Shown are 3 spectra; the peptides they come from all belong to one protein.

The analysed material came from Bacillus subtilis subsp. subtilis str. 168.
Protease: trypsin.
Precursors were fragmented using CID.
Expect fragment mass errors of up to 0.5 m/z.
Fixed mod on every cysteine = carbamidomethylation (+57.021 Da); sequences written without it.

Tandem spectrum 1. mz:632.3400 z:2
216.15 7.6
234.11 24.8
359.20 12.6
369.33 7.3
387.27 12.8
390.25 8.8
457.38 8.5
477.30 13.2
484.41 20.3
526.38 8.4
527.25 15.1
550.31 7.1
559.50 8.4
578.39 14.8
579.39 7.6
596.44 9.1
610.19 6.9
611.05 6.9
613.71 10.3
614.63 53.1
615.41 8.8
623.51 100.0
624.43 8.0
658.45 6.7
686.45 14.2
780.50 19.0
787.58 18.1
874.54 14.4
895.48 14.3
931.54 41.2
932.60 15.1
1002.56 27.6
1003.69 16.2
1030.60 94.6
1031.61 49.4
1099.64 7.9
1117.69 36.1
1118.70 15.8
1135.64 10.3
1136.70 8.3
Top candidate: LVRDAMTSGVSK (confident, 99%)
Matched peaks:
216.15 7.6 y2-H2O
234.11 24.8 y2
359.20 12.6 n/a
369.33 7.3 b3
387.27 12.8 n/a
390.25 8.8 y4
457.38 8.5 n/a
477.30 13.2 y5
484.41 20.3 b4
526.38 8.4 y10++
527.25 15.1 n/a
550.31 7.1 b11-H2O++
559.50 8.4 b11++
578.39 14.8 y6
579.39 7.6 n/a
596.44 9.1 n/a
610.19 6.9 n/a
611.05 6.9 n/a
613.71 10.3 n/a
614.63 53.1 n/a
615.41 8.8 n/a
623.51 100.0 precursor-H2O++
624.43 8.0 n/a
658.45 6.7 a6
686.45 14.2 b6
780.50 19.0 y8
787.58 18.1 b7
874.54 14.4 b8
895.48 14.3 y9
931.54 41.2 b9
932.60 15.1 b9 13C
1002.56 27.6 n/a
1003.69 16.2 n/a
1030.60 94.6 b10
1031.61 49.4 b10 13C
1099.64 7.9 b11-H2O
1117.69 36.1 b11
1118.70 15.8 b11 13C
1135.64 10.3 n/a
1136.70 8.3 n/a

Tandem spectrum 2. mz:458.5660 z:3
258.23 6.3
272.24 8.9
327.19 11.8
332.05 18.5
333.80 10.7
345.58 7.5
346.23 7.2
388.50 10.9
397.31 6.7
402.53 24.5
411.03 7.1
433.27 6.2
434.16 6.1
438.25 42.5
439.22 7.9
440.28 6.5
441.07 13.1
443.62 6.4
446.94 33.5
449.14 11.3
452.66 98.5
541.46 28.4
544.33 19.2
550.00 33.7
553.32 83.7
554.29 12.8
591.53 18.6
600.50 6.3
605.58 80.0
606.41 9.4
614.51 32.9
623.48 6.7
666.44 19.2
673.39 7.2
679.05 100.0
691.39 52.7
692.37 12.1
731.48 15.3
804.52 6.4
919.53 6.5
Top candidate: QFREFLDYQK (confident, 99%)
Matched peaks:
258.23 6.3 n/a
272.24 8.9 n/a
327.19 11.8 n/a
332.05 18.5 n/a
333.80 10.7 y5++
345.58 7.5 n/a
346.23 7.2 n/a
388.50 10.9 n/a
397.31 6.7 n/a
402.53 24.5 b6-H2O++
411.03 7.1 n/a
433.27 6.2 n/a
434.16 6.1 n/a
438.25 42.5 y3
439.22 7.9 y3 13C
440.28 6.5 n/a
441.07 13.1 n/a
443.62 6.4 n/a
446.94 33.5 n/a
449.14 11.3 n/a
452.66 98.5 precursor-H2O+++
541.46 28.4 n/a
544.33 19.2 b4-NH3
550.00 33.7 y8++
553.32 83.7 y4
554.29 12.8 y4 13C
591.53 18.6 n/a
600.50 6.3 n/a
605.58 80.0 b9-H2O++
606.41 9.4 n/a
614.51 32.9 b9++
623.48 6.7 y9++
666.44 19.2 y5
673.39 7.2 n/a
679.05 100.0 n/a
691.39 52.7 n/a
692.37 12.1 n/a
731.48 15.3 n/a
804.52 6.4 b6-NH3
919.53 6.5 b7-NH3

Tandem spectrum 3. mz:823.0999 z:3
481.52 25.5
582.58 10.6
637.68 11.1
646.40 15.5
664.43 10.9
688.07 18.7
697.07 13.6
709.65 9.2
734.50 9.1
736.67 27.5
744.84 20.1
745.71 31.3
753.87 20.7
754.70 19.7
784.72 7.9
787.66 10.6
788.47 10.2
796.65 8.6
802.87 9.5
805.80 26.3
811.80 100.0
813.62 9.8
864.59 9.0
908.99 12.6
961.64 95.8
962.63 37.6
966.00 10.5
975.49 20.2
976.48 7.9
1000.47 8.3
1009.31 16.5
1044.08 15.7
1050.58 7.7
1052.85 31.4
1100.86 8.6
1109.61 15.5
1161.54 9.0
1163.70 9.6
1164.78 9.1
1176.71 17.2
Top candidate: SYLSSIERNLQTNPSIQFLEK (confident, 99%)
Matched peaks:
481.52 25.5 y8++
582.58 10.6 b10++
637.68 11.1 n/a
646.40 15.5 b11++ or y5-H2O
664.43 10.9 y5
688.07 18.7 b12-H2O++
697.07 13.6 b12++
709.65 9.2 y12++
734.50 9.1 n/a
736.67 27.5 n/a
744.84 20.1 n/a
745.71 31.3 n/a
753.87 20.7 b13++
754.70 19.7 n/a
784.72 7.9 n/a
787.66 10.6 n/a
788.47 10.2 n/a
796.65 8.6 n/a
802.87 9.5 b14++
805.80 26.3 n/a
811.80 100.0 n/a
813.62 9.8 n/a
864.59 9.0 y7
908.99 12.6 y15++
961.64 95.8 y8
962.63 37.6 y8 13C
966.00 10.5 n/a
975.49 20.2 n/a
976.48 7.9 n/a
1000.47 8.3 n/a
1009.31 16.5 y17++
1044.08 15.7 n/a
1050.58 7.7 b9
1052.85 31.4 y18++
1100.86 8.6 n/a
1109.61 15.5 n/a
1161.54 9.0 b20++
1163.70 9.6 b10
1164.78 9.1 n/a
1176.71 17.2 y10

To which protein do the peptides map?
HTH-type transcriptional regulator SinR (sinR, P06533).

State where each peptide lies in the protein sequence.
SYLSSIERNLQTNPSIQFLEK (29-49), LVRDAMTSGVSK (81-92), QFREFLDYQK (94-103).

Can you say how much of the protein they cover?
43 of the 111 residues, or 39%.